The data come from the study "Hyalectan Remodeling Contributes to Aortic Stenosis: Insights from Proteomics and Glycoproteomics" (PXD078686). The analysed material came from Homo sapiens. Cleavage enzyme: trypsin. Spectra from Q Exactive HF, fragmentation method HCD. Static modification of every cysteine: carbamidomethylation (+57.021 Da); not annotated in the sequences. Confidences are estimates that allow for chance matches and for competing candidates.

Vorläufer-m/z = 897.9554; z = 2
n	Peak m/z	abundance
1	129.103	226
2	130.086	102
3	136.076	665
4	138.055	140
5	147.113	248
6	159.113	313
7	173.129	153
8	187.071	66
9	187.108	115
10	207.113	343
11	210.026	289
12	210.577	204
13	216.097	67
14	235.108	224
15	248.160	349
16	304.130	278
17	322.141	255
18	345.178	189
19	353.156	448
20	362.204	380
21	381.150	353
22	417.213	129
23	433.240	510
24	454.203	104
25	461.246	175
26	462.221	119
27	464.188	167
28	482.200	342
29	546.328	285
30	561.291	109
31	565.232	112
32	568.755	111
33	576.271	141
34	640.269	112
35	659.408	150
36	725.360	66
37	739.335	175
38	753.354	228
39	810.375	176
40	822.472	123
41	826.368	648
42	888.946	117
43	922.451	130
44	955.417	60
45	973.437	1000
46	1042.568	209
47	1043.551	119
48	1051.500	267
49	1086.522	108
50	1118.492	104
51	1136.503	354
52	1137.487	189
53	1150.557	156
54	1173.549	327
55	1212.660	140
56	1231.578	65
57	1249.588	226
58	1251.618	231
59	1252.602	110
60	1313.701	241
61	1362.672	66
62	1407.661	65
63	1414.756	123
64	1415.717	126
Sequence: AGDHTTGLGYYLLANTK (very strong, 99%)
Modifications: none
Calculated mass: 1793.8948 Da
Error: +0.8 ppm
Share of listed intensity explained: 57%
Order not fixed by the main ion series: A1-H4
Explained peaks: 973.437 [b10]; 136.076 [Imm-Y]; 433.240 [y4]; 353.156 [a4]; 362.204 [y3]; 1136.503 [b11]; 381.150 [b4]; 248.160 [y2]; 482.200 [b5]; 546.328 [y5]; 147.113 [y1]; 1313.701 [y12]; 753.354 [b8]; 1249.588 [b12]; 129.103 [y1-H2O]; 345.178 [y3-NH3]; 810.375 [b9]; 464.188 [b5-H2O]; 659.408 [y6]; 1212.660 [y11]; 822.472 [y7]; 1414.756 [y13]; 888.946 [parent-H2O²⁺]; 640.269 [b7]; 565.232 [b6-H2O]; 568.755 [b11²⁺]; 1118.492 [b11-H2O]; 454.203 [a5]; 130.086 [y1-NH3]; 216.097 [a3]; 725.360 [a8]; 1362.672 [b13]; 1231.578 [b12-H2O]